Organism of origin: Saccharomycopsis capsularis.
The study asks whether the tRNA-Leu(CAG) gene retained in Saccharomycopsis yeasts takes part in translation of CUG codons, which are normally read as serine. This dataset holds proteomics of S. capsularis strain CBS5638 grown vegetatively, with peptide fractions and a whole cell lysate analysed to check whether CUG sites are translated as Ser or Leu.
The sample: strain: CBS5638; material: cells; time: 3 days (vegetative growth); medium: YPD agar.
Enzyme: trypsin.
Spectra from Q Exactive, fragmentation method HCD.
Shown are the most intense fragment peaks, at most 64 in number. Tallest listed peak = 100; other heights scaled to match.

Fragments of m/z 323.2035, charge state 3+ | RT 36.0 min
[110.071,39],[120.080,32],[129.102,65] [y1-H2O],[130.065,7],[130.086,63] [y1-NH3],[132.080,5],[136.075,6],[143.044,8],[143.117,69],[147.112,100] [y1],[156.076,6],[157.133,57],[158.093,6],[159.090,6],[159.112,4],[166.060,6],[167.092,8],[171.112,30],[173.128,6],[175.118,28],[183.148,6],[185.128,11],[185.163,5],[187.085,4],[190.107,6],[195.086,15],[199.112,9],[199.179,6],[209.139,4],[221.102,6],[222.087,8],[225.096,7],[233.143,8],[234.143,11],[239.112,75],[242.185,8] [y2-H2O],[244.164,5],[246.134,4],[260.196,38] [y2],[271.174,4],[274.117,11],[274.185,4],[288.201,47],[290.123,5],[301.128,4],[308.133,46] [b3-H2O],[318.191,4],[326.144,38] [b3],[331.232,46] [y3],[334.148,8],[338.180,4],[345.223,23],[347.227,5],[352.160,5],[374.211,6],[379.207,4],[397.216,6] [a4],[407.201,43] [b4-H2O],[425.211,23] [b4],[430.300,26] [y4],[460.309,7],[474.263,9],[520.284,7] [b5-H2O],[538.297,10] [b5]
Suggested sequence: (+26.02)-NNAVLVALK [very likely, 85%]
Modifications: an acetaldehyde adduct on the N-terminus | Calculated monoisotopic mass: 966.5862 Da | Precursor error: +2.5 ppm | Intensity explained: 44% | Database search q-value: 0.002 | From protein: Proteasome core particle subunit alpha 6 (DASC09_039890, A0AAV5QPP7) | Precursor neutral mass: 966.589 Da